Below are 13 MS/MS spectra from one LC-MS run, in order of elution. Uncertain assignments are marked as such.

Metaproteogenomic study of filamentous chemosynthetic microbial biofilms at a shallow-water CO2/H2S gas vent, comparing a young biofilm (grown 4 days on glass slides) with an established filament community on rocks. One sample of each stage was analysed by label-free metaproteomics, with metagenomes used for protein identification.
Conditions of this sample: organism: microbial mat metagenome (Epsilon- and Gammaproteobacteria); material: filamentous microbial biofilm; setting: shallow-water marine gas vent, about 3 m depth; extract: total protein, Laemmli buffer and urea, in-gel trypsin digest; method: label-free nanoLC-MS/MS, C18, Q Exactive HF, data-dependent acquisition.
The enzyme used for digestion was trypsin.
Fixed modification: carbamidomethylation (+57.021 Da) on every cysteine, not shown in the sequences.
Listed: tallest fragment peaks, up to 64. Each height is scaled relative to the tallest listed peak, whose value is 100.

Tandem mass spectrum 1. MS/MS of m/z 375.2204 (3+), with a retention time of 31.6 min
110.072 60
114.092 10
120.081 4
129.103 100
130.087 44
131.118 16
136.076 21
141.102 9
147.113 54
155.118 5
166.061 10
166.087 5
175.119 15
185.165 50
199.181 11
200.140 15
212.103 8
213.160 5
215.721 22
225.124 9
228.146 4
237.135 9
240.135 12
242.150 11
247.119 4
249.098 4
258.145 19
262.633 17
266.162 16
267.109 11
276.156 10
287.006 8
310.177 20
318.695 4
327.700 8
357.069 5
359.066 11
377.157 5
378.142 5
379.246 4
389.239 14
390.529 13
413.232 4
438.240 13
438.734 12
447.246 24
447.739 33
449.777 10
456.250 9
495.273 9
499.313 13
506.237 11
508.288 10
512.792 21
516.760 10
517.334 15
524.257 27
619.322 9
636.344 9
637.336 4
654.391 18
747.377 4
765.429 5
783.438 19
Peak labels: y1 at 147.113, y2 at 276.156, y3 at 389.239, y4 at 517.334, y5 at 654.391, y5++ at 327.700, y6 at 783.438, y7++ at 456.250, y8++ at 512.792, b2 at 213.160, y1-H2O at 129.103, y1-NH3 at 130.087, y2-H2O at 258.145, y5-H2O++ at 318.695, y6-H2O at 765.429, y7-H2O++ at 447.246, y7-NH3++ at 447.739, a2 at 185.165, internal LQ at 242.150, internal EH-H2O at 249.098, internal HK at 266.162, internal EH at 267.109, internal HKI at 379.246, internal EHKI at 508.288, imm. H at 110.072
Possible sequences:
#1 VLQEHKIEK (probable, 85%)
Explained intensity: 58%; Order not shown by the fragments: none

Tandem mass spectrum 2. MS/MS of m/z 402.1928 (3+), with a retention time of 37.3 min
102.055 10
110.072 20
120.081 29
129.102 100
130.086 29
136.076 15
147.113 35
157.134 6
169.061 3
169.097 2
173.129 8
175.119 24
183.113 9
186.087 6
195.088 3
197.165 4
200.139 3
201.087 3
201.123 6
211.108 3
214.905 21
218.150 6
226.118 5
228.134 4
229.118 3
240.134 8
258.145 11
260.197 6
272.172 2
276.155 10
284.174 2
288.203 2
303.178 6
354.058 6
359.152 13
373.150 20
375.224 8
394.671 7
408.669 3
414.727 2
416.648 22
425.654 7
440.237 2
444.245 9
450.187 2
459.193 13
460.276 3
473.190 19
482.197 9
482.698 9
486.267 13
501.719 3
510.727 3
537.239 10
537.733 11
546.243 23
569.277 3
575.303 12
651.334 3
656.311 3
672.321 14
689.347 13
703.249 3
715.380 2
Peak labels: y1 at 147.113, y2 at 260.197, y4 at 460.276, y9++ at 510.727, y10++ at 546.243, b7++ at 373.150, b8++ at 408.669, b9++ at 473.190, y1-H2O at 129.102, y1-NH3 at 130.086, y9-H2O++ at 501.719, y10-H2O++ at 537.239, y10-NH3++ at 537.733, a2 at 157.134, imm. E at 102.055, imm. H at 110.072
Possible sequences:
#1 IAGHAQEAEIK, carrying a calcium ion in place of two protons (+37.947 Da) at an undetermined site (probable, 90%)

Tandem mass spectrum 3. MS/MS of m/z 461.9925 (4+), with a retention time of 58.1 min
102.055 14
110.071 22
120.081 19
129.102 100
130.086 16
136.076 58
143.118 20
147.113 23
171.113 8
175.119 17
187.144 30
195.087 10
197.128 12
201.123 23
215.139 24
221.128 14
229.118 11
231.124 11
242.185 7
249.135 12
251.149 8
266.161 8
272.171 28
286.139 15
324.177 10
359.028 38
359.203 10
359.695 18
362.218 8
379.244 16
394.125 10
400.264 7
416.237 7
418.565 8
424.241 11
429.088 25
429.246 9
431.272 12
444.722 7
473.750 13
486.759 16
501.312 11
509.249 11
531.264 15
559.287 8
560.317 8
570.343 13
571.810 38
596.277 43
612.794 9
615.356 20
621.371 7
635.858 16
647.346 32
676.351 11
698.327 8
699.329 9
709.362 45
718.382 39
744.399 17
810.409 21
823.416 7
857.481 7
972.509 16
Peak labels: y1 at 147.113, y3 at 431.272, y4 at 560.317, y5 at 647.346, y5++ at 324.177, y6 at 718.382, y6++ at 359.695, y7++ at 416.237, y8++ at 473.750, y9++ at 531.264, y10++ at 612.794, b2 at 266.161, b5 at 621.371, y1-H2O at 129.102, y1-NH3 at 130.086, b2-NH3 at 249.135, b12-NH3++ at 699.329, internal YDD at 394.125, imm. E at 102.055, imm. H at 110.071, imm. Y at 136.076
Possible sequences:
#1 KHVLE(+14.02)YDDIASEQRK (unlikely, 35%)
#2 K(+14.02)HVLEYDDIASEQRK (unlikely, 30%)

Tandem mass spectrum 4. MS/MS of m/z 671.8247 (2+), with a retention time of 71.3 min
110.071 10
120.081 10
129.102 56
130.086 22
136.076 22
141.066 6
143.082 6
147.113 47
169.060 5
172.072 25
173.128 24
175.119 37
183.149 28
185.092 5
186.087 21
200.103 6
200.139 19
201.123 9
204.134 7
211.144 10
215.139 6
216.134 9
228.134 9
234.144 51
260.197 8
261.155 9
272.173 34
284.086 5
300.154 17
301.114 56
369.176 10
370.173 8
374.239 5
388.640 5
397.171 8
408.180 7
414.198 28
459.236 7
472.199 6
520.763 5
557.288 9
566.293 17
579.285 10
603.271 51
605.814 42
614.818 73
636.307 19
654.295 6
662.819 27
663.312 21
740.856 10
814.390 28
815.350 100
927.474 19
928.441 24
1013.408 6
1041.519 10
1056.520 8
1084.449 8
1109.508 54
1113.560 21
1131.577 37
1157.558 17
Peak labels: y1 at 175.119, y5 at 603.271, y7 at 815.350, y7++ at 408.180, y8 at 928.441, y9 at 1041.519, b2 at 172.072, b3 at 301.114, b4 at 414.198, b3-NH3 at 284.086, b4-NH3 at 397.171, internal GEL at 300.154
Possible sequences:
#1 NGELLPDSPEDR isolated at M+1 (probable, 90%)
Explained intensity: 28%; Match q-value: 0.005; Order not shown by the fragments: N1-G2, P6-D7, S8-D11

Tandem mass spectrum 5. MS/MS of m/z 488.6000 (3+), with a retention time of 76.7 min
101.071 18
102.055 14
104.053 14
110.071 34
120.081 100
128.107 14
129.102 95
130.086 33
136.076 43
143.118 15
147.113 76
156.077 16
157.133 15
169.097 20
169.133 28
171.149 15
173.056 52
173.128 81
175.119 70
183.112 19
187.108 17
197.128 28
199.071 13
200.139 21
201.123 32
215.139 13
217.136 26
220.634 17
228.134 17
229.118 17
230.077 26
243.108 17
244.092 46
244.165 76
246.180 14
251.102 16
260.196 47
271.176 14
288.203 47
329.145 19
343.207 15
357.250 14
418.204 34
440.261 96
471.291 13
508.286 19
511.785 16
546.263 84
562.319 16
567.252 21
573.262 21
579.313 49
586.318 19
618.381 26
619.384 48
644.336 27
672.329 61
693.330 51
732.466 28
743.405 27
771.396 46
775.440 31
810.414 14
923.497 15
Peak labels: y1 at 147.113, y2 at 244.165, y3 at 357.250, y4 at 471.291, y5 at 586.318, y7 at 810.414, y8 at 923.497, y9++ at 511.785, b2 at 228.134, y1-H2O at 129.102, y1-NH3 at 130.086, a2 at 200.139, imm. H at 110.071
Possible sequences:
#1 INDVVLSHN(+0.98)NIPK (probable, 90%)
#2 INDVVLSHNN(+0.98)IPK (unlikely, 10%)
Explained intensity: 21%; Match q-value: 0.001; Order not shown by the fragments: I1-N2, D3-V4, S7-H8

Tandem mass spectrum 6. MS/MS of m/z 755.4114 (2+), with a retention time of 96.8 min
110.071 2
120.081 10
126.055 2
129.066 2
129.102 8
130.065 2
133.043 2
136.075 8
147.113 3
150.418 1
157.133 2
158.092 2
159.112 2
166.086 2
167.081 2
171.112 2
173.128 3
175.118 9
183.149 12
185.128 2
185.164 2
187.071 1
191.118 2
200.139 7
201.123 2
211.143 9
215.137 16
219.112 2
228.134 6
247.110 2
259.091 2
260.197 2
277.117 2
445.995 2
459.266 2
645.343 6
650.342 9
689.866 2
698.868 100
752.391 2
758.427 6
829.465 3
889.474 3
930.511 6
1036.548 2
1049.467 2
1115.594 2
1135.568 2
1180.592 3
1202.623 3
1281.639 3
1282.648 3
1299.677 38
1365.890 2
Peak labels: y1 at 175.118, y4 at 459.266, y5 at 645.343, y6 at 758.427, y7 at 829.465, y8 at 930.511, y10 at 1115.594, y11 at 1202.623, y12 at 1299.677, y12++ at 650.342, y13++ at 698.868, b2 at 211.143, b8 at 752.391, y1-NH3 at 158.092, y12-NH3 at 1282.648, y13-H2O++ at 689.866, a2 at 183.149, internal GA at 129.066, internal AI-CO at 157.133, internal AI at 185.128, internal AK(+27.99)-CO at 200.139, internal AK(+27.99) at 228.134
Possible sequences:
#1 IPPSGQTAIWGAK(+27.99)R (probable, 85%)
Explained intensity: 70%; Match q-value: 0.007; Order not shown by the fragments: G5-Q6, G11-K13

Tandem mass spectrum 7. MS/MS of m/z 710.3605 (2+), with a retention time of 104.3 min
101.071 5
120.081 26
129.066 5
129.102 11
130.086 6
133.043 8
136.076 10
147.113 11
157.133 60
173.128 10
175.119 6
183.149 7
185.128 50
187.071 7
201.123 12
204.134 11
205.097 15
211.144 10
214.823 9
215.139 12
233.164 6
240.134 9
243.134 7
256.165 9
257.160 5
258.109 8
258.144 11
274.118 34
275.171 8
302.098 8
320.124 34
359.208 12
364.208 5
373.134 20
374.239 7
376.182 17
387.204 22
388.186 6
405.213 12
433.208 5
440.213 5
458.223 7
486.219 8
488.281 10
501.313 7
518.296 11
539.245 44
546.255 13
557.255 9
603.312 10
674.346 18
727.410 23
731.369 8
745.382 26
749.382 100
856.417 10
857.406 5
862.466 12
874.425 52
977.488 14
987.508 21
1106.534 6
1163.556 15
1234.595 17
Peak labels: y1 at 147.113, y2 at 275.171, y3 at 374.239, y4 at 488.281, y5 at 603.312, y6 at 674.346, y7 at 745.382, y8 at 874.425, y9 at 987.508, b2 at 205.097, b3 at 320.124, b4 at 433.208, y1-H2O at 129.102, y1-NH3 at 130.086, y2-H2O at 257.160, y2-NH3 at 258.144, y8-H2O at 856.417, y8-NH3 at 857.406, a4 at 405.213, internal AAD at 258.109, imm. Q at 101.071, imm. F at 120.081
Possible sequences:
#1 FGN(+0.98)LIEAADNVQK (confident, 99%)
Explained intensity: 32%; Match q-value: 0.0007; Order not shown by the fragments: F1-G2

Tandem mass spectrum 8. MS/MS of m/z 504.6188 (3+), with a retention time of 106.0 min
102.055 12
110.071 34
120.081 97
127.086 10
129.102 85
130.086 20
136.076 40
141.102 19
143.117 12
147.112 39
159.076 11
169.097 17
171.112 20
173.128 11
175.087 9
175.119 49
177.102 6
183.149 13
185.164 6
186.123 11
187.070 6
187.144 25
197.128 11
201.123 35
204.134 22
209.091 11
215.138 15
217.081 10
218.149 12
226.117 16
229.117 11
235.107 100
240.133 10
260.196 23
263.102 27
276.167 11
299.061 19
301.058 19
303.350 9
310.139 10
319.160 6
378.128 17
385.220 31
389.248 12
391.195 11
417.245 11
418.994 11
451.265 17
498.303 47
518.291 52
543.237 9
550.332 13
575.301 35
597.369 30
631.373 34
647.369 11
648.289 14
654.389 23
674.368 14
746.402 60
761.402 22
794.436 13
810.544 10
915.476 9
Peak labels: y1 at 147.112, y2 at 260.196, y5 at 575.301, y6 at 674.368, y7 at 761.402, y9 at 915.476, b3 at 385.220, b4 at 498.303, b5 at 597.369, b6 at 654.389, y1-H2O at 129.102, y1-NH3 at 130.086, b2-NH3++ at 120.081, imm. E at 102.055
Possible sequences:
#1 RVD(+14.02)LVGPSVGEELK (likely, 65%)
#2 R(+14.02)VDLVGPSVGEELK (unlikely, 25%)

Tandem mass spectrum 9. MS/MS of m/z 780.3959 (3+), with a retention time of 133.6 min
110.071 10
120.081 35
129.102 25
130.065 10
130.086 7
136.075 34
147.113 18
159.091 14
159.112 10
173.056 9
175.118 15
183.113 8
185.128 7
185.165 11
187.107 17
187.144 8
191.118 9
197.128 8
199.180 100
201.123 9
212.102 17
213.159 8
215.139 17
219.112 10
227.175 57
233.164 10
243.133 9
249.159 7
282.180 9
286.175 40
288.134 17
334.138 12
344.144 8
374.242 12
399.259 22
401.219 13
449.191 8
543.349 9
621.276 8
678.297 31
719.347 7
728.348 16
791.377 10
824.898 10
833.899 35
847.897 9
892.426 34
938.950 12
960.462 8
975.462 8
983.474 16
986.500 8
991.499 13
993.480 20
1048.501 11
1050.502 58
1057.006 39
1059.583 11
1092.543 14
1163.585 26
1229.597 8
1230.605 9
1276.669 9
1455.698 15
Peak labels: y1 at 175.118, y4 at 449.191, y6 at 621.276, y7 at 678.297, y8 at 791.377, y9 at 892.426, y10 at 991.499, y11 at 1092.543, y12 at 1229.597, y14 at 1455.698, y14++ at 728.348, y16++ at 833.899, y19++ at 983.474, y20++ at 1057.006, b2 at 227.175, b3 at 374.242, y14-H2O++ at 719.347, y16-H2O++ at 824.898, y18-H2O++ at 938.950, y20-NH3++ at 1048.501, b11-NH3 at 1230.605, a2 at 199.180, internal TV-H2O at 183.113, internal TI-CO at 187.144, internal FA-CO at 191.118, internal TI-H2O at 197.128, internal TV at 201.123, internal PN at 212.102, internal TI at 215.139, internal FA at 219.112, internal FAS(+27.99) at 334.138, imm. H at 110.071, imm. F at 120.081
Possible sequences:
#1 IIFAS(+27.99)LPNPEHTVTIGTAGCGR (probable, 85%)
Explained intensity: 57%; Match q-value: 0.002; Order not shown by the fragments: A4-L6, P7-N8, P9-E10, T17-A18, G19-G21

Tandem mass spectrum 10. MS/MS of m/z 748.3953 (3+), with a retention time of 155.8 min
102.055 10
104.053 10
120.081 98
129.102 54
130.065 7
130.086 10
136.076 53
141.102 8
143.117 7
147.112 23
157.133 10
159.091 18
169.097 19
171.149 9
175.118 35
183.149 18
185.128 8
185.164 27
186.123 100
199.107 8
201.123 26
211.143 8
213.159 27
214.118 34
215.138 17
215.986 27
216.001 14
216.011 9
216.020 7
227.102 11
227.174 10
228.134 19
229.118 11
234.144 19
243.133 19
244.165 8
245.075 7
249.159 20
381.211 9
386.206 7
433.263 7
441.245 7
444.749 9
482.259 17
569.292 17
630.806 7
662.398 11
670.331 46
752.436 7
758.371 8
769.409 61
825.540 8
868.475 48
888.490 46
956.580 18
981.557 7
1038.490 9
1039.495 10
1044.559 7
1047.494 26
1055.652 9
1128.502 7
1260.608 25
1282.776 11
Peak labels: y1 at 147.112, y2 at 234.144, y3 at 381.211, y4 at 482.259, y5 at 569.292, y6 at 670.331, y7 at 769.409, y8 at 868.475, y9 at 981.557, b2 at 214.118, y1-H2O at 129.102, y1-NH3 at 130.086, a2 at 186.123, imm. E at 102.055, imm. F at 120.081
Possible sequences:
#1 NVNDFKEELTALVVTSTFSK isolated at M+1 (confident, 98%)
Explained intensity: 44%; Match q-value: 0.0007; Order not shown by the fragments: N1-V2, N3-A11

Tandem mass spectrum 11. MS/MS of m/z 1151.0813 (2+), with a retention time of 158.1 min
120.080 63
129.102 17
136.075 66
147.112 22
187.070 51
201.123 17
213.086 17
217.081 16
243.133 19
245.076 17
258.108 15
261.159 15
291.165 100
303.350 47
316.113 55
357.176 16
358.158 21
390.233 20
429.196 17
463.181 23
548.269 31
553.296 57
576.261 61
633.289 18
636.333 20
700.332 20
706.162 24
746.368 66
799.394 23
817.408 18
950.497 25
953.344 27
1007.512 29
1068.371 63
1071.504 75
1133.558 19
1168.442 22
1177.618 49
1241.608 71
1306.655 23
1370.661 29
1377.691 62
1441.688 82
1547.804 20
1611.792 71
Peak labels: y1 at 147.112, y3 at 291.165, y4 at 390.233, y5 at 553.296, y6 at 700.332, y7 at 799.394, y10 at 1071.504, y12 at 1241.608, y13 at 1370.661, y14 at 1441.688, y16 at 1611.792, b2 at 187.070, b3 at 316.113, b4 at 429.196, b5 at 576.261, b7 at 746.368, y1-H2O at 129.102, y6-CH4SO at 636.333, y10-CH4SO at 1007.512, y12-CH4SO at 1177.618, y13-CH4SO at 1306.655, y14-CH4SO at 1377.691, y16-CH4SO at 1547.804, a5 at 548.269, internal TV at 201.123, internal DE-CO at 217.081, internal EI at 243.133, internal DE at 245.076, internal AEG at 258.108, internal IF at 261.159, internal EGIG at 357.176, internal DEI at 358.158, imm. F at 120.080, imm. Y at 136.075
Possible sequences:
#1 ADEIFLGIAEGIGNTVM(+15.99)YVGSK isolated at M+1 (possible, 50%)
#2 ADEIFLGIAEGLGNTVM(+15.99)YVGSK isolated at M+1 (possible, 50%)

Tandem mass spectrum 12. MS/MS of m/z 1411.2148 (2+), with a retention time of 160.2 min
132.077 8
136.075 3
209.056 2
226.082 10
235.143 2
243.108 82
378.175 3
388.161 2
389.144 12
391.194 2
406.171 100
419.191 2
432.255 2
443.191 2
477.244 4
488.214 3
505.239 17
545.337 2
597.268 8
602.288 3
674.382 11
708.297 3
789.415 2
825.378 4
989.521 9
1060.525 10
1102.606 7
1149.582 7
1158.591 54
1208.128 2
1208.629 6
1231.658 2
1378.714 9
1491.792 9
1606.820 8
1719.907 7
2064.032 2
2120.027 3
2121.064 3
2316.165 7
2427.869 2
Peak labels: y3 at 432.255, y4 at 545.337, y5 at 674.382, y6 at 789.415, y8 at 989.521, y9 at 1102.606, y10 at 1231.658, y11 at 1378.714, y12 at 1491.792, y13 at 1606.820, y14 at 1719.907, y18 at 2120.027, y18++ at 1060.525, y20 at 2316.165, y20++ at 1158.591, y21++ at 1208.128, y20-H2O++ at 1149.582, internal PVGPMD at 597.268, imm. Y at 136.075
Possible sequences:
#1 N(+0.98)KYVPVGPMDIDLFELSLDEIREK (probable, 85%)
Explained intensity: 37%; Order not shown by the fragments: N1-Y3, P5-V6, G7-D10, S17-L18, R22-K24

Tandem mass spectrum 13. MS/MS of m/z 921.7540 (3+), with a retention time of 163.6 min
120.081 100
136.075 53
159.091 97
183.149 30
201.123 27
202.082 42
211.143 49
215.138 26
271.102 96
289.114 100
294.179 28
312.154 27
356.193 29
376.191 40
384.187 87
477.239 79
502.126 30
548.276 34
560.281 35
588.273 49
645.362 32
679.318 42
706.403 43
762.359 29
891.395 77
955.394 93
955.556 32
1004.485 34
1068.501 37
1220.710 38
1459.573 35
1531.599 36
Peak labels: y4 at 376.191, y5 at 477.239, y6 at 548.276, y7 at 679.318, y9 at 955.394, y13 at 1459.573, b2 at 202.082, b3 at 289.114, b5 at 588.273, y9-CH4SO at 891.395, y10-CH4SO at 1004.485, b3-H2O at 271.102, b4-H2O at 384.187, a5 at 560.281, internal PL-CO at 183.149, internal SL at 201.123, internal PL at 211.143, internal LT at 215.138, internal PLTYGL at 645.362, imm. Y at 136.075, imm. W at 159.091
Possible sequences:
#1 SNSLWPLTYGLACCAIEM(+15.99)MATGGSR isolated at M+1 (likely, 80%)
#2 SNSLWPLTYGLACCAIEM(+15.99)MASGASR isolated at M+1 (unlikely, 10%)